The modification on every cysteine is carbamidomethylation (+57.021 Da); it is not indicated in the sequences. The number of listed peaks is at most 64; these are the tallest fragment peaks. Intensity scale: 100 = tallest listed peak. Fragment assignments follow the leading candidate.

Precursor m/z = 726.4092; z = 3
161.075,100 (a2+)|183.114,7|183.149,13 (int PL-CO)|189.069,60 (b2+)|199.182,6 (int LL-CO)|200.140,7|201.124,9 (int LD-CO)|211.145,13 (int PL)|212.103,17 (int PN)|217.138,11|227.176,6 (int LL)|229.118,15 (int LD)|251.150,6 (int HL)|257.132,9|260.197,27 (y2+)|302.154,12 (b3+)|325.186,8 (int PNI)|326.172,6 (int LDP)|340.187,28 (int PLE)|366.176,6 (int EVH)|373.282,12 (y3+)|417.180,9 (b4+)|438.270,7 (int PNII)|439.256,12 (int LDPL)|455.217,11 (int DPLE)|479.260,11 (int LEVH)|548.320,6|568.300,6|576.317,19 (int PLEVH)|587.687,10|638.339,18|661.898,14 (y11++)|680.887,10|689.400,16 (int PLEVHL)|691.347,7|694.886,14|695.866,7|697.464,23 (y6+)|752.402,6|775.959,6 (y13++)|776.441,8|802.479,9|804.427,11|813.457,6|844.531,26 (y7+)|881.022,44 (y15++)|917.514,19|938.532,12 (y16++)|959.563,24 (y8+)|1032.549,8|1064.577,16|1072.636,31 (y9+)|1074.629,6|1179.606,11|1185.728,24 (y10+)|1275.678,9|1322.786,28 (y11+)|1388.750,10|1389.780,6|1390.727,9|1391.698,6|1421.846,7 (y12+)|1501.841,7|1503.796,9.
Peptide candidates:
* GMLDPLEVHLLDFPNIIIK [0.99]
Elemental formula: C102H165N23O27S
Theoretical neutral mass: 2176.1966 Da
Matched intensity: 72%
Cleavages seen: 13 of 18
Measured neutral mass: 2176.206 Da
Residues whose order the peaks leave open: G1-M2, P5-L6, P14-I16, I18-K19

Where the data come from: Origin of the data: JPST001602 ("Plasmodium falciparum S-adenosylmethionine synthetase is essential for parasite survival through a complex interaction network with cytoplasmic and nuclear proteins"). Sample conditions: organism: Plasmodium falciparum; strain: NF54; extract: streptavidin pull-down of biotinylated proteins; method: nanoLC-MS/MS Orbitrap Exploris 480 DDA positive mode. Proteins were subjected to digestion with trypsin. MS/MS fragmentation: HCD.